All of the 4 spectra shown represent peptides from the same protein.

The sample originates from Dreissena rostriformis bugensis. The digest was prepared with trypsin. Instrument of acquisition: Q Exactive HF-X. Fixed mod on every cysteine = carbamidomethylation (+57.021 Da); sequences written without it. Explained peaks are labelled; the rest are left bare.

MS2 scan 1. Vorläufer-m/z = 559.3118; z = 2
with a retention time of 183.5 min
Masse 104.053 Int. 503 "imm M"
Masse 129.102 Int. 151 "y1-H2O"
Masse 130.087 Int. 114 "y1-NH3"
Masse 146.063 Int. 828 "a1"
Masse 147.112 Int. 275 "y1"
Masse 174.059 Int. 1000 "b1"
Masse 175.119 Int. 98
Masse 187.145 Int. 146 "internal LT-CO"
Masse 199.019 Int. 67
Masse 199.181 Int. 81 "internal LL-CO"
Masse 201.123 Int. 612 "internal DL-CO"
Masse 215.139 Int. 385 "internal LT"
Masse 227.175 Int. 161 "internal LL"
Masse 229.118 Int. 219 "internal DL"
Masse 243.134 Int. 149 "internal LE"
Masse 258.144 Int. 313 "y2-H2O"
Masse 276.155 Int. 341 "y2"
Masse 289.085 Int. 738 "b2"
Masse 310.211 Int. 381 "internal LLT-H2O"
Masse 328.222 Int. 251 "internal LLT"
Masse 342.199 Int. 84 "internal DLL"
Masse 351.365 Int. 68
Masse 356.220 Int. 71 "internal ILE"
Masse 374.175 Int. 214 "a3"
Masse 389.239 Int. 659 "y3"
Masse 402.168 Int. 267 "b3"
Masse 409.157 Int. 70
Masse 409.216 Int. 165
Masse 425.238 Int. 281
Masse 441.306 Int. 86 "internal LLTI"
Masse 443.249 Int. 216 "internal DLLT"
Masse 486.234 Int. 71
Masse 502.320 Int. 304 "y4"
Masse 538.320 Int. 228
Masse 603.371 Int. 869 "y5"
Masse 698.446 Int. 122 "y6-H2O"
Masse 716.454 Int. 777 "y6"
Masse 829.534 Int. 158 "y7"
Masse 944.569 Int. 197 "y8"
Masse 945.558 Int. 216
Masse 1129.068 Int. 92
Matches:
  (ac)-MDLLTILEK: 99%

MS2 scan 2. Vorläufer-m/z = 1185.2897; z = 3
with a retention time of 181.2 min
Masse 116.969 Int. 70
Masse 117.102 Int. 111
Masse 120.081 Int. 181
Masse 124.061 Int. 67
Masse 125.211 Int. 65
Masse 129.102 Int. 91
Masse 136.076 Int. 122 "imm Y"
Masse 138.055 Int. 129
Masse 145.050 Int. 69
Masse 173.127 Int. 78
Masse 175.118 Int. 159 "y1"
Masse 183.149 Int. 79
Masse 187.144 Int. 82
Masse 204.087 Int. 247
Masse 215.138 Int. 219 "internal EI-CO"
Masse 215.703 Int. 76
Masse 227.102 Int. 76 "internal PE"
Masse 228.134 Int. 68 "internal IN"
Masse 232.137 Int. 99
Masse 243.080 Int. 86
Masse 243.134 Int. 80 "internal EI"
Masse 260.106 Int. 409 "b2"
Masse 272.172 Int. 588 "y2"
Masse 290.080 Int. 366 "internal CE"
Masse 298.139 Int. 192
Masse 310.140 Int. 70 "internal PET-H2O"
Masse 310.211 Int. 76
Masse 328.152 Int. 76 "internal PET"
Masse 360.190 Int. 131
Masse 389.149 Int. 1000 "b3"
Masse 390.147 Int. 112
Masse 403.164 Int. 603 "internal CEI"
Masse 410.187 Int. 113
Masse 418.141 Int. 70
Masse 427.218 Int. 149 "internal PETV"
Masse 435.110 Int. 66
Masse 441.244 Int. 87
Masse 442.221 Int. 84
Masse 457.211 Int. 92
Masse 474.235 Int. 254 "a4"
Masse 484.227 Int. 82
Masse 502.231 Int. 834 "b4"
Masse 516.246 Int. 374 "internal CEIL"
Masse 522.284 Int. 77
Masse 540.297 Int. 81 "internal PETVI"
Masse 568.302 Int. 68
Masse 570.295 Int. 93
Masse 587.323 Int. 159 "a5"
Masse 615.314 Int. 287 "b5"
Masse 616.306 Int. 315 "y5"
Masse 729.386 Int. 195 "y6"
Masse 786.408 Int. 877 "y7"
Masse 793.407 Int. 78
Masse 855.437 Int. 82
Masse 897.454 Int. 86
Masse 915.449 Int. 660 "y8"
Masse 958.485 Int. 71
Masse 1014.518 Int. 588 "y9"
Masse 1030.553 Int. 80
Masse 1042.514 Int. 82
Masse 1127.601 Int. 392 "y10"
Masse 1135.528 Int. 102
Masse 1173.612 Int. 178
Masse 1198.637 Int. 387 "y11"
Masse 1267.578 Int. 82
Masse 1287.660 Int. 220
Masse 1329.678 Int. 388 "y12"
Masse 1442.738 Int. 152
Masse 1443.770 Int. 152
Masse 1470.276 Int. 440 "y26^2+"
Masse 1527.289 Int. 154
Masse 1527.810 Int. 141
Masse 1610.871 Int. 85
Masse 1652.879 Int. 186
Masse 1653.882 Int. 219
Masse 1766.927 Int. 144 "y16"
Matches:
  VCEILPETVINDKYLNPLLMALVEGLNTEPR: 99%

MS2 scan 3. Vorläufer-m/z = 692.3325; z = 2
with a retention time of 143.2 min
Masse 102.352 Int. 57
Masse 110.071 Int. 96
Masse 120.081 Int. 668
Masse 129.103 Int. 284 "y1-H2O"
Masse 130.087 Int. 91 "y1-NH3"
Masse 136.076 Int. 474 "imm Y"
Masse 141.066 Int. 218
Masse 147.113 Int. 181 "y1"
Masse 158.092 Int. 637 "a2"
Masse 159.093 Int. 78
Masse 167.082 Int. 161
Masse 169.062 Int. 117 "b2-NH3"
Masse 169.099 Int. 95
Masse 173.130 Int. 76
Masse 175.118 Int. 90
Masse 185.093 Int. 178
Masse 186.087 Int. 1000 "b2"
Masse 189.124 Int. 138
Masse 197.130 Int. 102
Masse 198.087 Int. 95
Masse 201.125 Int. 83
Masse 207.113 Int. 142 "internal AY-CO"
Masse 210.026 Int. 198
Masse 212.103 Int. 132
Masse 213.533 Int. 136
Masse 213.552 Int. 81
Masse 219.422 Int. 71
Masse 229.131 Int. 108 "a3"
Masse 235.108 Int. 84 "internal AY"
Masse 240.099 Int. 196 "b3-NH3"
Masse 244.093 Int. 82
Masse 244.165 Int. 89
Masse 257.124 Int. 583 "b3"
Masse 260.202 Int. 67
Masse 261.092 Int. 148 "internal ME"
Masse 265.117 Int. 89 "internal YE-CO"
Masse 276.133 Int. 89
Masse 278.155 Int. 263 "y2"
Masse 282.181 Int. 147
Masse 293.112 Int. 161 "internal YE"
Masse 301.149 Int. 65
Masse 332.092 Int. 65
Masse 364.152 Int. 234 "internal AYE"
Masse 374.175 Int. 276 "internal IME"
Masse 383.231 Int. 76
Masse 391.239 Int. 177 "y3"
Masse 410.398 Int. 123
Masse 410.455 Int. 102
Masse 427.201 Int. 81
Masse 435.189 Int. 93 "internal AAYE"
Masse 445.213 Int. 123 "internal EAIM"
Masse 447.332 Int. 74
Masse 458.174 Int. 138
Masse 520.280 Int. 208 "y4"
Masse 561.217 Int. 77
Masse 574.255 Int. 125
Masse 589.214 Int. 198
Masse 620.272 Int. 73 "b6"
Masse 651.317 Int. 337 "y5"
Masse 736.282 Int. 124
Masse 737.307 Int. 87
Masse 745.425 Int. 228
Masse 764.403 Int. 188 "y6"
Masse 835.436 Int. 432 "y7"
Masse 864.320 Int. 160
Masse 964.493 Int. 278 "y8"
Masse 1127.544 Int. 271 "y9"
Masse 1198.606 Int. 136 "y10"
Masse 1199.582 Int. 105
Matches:
  NAAYEAIMELMK: 99%

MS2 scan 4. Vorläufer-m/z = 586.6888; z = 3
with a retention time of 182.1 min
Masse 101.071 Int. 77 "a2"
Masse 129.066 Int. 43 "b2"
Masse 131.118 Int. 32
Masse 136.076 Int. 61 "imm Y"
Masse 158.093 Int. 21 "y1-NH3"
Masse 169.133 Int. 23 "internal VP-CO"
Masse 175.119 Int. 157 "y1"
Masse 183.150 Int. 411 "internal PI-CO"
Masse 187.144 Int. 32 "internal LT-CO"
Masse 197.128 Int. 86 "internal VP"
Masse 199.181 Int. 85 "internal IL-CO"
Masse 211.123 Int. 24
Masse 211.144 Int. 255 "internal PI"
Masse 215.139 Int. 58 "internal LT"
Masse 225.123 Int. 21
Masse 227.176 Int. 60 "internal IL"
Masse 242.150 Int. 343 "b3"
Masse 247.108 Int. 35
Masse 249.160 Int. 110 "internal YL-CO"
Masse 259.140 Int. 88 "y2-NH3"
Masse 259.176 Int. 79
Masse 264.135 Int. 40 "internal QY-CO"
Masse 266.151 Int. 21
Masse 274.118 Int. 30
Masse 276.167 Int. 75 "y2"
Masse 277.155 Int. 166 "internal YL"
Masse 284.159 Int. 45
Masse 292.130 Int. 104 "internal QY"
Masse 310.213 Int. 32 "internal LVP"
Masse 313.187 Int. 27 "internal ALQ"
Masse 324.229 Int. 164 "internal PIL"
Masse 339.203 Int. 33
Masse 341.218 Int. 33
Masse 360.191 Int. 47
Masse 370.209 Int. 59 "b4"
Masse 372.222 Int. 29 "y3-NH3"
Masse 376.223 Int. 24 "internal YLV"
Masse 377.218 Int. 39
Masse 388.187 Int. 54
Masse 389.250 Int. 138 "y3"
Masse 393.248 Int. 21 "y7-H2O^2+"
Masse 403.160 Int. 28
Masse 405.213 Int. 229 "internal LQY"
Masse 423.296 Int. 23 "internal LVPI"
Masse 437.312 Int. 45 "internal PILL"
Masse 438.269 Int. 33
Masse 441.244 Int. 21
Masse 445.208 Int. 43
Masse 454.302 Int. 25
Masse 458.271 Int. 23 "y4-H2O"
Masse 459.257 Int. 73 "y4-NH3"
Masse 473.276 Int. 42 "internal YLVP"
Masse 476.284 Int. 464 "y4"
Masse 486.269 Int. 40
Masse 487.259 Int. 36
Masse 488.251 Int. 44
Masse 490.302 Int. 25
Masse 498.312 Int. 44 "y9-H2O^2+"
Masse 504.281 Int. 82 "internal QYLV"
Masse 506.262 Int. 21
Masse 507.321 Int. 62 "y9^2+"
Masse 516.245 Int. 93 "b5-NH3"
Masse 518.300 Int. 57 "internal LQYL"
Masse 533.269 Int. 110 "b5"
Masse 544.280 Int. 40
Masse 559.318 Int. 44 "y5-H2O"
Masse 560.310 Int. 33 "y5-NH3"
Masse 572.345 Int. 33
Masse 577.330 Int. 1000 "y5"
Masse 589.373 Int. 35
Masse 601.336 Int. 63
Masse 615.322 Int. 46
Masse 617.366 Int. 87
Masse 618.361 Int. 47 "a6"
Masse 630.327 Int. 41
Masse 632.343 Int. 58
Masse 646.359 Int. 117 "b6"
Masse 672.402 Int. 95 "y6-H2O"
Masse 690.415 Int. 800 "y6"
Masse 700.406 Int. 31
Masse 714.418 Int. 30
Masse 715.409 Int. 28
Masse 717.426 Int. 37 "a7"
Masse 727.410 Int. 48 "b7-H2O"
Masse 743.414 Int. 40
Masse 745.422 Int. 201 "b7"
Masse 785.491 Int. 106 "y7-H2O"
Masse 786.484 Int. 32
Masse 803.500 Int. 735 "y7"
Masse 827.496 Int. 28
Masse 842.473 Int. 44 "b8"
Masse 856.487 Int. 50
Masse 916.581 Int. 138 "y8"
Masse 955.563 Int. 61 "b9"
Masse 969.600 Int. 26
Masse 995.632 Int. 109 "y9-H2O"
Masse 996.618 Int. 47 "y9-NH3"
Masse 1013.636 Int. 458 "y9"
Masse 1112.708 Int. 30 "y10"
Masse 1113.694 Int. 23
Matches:
  GALQYLVPILLTSLTR: 99%

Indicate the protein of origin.
Importin N-terminal domain-containing protein (DPMN_172139, A0A9D4IFS8, Dreissena polymorpha).

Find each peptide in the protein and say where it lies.
MDLLTILEK (1-9), GALQYLVPILLTSLTR (317-332), VCEILPETVINDKYLNPLLMALVEGLNTEPR (435-465), NAAYEAIMELMK (526-537).

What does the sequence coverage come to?
Covered: 68 of 879 residues = 8%.